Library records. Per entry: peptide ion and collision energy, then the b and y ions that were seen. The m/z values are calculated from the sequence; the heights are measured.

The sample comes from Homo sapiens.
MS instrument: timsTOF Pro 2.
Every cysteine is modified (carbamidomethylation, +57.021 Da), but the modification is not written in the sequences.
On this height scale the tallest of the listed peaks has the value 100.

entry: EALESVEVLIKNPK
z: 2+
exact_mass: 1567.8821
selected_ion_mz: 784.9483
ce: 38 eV
mz: [201.087, 314.171, 358.208, 443.214, 486.303, 530.246, 599.388, 629.314, 712.472, 758.357, 811.540, 857.425, 940.583, 970.509, 1039.651, 1083.593, 1126.683, 1255.726, 1325.731]
i: [49, 29, 27, 37, 56, 13, 55, 52, 37, 39, 61, 40, 100, 14, 14, 27, 20, 35, 12]
annotation: ["b2", "b3", "y3", "b4", "y4", "b5", "y5", "b6", "y6", "b7", "y7", "b8", "y8", "b9", "y9", "b10", "y10", "y11", "b12"]

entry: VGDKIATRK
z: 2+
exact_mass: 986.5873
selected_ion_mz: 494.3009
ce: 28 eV
mz: [400.219, 404.262, 475.299, 513.303, 584.340, 588.383, 685.388, 716.478, 831.505, 841.489, 888.526]
i: [45, 56, 99, 29, 28, 100, 31, 70, 26, 25, 36]
annotation: ["b4", "y3", "y4", "b5", "b6", "y5", "b7", "y6", "y7", "b8", "y8"]

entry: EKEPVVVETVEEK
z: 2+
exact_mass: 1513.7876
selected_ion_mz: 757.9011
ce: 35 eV
mz: [258.145, 276.155, 387.187, 405.198, 484.240, 504.266, 583.309, 605.314, 682.377, 734.357, 781.445, 833.425, 932.494, 1031.562, 1110.604, 1128.615, 1239.647, 1257.657]
i: [20, 15, 42, 24, 51, 38, 38, 33, 38, 68, 33, 35, 41, 37, 29, 100, 35, 38]
annotation: ["b2", "y2", "b3", "y3", "b4", "y4", "b5", "y5", "b6", "y6", "b7", "y7", "y8", "y9", "b10", "y10", "b11", "y11"]

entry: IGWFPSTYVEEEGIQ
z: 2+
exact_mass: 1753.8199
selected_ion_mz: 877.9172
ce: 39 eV
mz: [260.160, 357.192, 446.225, 504.261, 575.267, 688.345, 704.310, 789.393, 803.378, 952.456, 1051.525, 1154.521, 1251.574, 1309.610, 1495.674, 1608.758]
i: [47, 38, 33, 100, 36, 11, 47, 31, 30, 10, 71, 42, 18, 25, 19, 33]
annotation: ["y2", "b3", "y4", "b4", "y5", "b6", "y6", "b7", "y7", "b8", "b9", "y10", "y11", "b11", "b13", "b14"]

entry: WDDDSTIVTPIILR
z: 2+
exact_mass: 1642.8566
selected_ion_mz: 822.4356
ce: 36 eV
mz: [302.114, 401.287, 532.167, 611.424, 619.199, 712.472, 720.247, 811.540, 833.331, 924.624, 932.400, 1025.672, 1112.704, 1227.731, 1342.758]
i: [93, 72, 46, 14, 39, 100, 51, 70, 29, 61, 72, 41, 22, 40, 24]
annotation: ["b2", "y3", "b4", "y5", "b5", "y6", "b6", "y7", "b7", "y8", "b8", "y9", "y10", "y11", "y12"]

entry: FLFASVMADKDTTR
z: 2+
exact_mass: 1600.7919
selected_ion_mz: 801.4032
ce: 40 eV
mz: [261.160, 276.167, 377.214, 408.228, 479.265, 492.241, 620.336, 735.363, 796.406, 806.400, 867.443, 937.441, 1036.509, 1110.565, 1123.541, 1194.578, 1326.640, 1341.647]
i: [42, 27, 20, 31, 26, 55, 38, 37, 28, 100, 28, 78, 7, 8, 18, 27, 24, 38]
annotation: ["b2", "y2", "y3", "b3", "b4", "y4", "y5", "y6", "b7", "y7", "b8", "y8", "y9", "b10", "y10", "y11", "b12", "y12"]

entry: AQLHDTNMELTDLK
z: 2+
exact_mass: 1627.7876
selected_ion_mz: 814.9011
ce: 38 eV
mz: [200.103, 260.197, 313.187, 450.246, 476.271, 565.273, 589.356, 666.321, 718.398, 780.363, 849.439, 1040.447, 1064.529, 1153.531, 1179.556, 1316.615]
i: [26, 53, 70, 76, 72, 100, 46, 46, 93, 28, 57, 72, 42, 28, 68, 27]
annotation: ["b2", "y2", "b3", "b4", "y4", "b5", "y5", "b6", "y6", "b7", "y7", "b9", "y9", "b10", "y10", "y11"]